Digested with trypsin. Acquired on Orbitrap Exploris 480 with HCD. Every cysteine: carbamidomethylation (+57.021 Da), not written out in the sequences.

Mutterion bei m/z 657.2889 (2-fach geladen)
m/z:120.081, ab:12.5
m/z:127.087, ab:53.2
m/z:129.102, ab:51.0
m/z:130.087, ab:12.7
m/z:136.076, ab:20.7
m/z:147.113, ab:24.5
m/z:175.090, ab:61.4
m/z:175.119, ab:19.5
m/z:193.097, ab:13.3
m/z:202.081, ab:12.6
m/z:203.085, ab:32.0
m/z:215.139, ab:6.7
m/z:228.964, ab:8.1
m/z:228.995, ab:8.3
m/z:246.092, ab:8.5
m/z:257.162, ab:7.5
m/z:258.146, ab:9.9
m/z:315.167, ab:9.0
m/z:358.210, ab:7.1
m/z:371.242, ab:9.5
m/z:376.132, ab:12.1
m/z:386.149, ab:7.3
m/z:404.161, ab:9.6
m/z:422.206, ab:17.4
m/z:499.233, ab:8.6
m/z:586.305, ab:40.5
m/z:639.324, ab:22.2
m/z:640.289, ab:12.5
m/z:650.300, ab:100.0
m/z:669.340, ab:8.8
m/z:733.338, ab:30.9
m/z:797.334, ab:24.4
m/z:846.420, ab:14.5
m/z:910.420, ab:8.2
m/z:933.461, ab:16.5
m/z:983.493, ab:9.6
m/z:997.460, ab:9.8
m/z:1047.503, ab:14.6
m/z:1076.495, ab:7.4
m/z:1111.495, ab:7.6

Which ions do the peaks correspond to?
650.300 y5, 175.090 a2, 129.102 y1-H2O, 586.305 y5-CH4SO, 203.085 b2, 733.338 y6-CH4SO, 147.113 y1, 797.334 y6, 422.206 y3, 1047.503 y9-CH4SO, 846.420 y7-CH4SO, 130.087 y1-NH3, 202.081 int(NS), 258.146 y2-NH3, 997.460 y8, 404.161 b4, 315.167 int(NSL), 499.233 y8 2+, 246.092 int(MN), 910.420 y7, 1111.495 y9, 257.162 y2-H2O, 386.149 b4-H2O, 358.210 y3-CH4SO

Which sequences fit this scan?
AMNSLM[+15.9949]PMM[+15.9949]QK
Conf.: 0.90
Lower-ranked matches: AMNSLM[+15.9949]PM[+15.9949]MQK (0.10)

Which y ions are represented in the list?
y1, y3, y5, y6, y7, y8 and y9.

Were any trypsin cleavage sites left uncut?
No missed sites.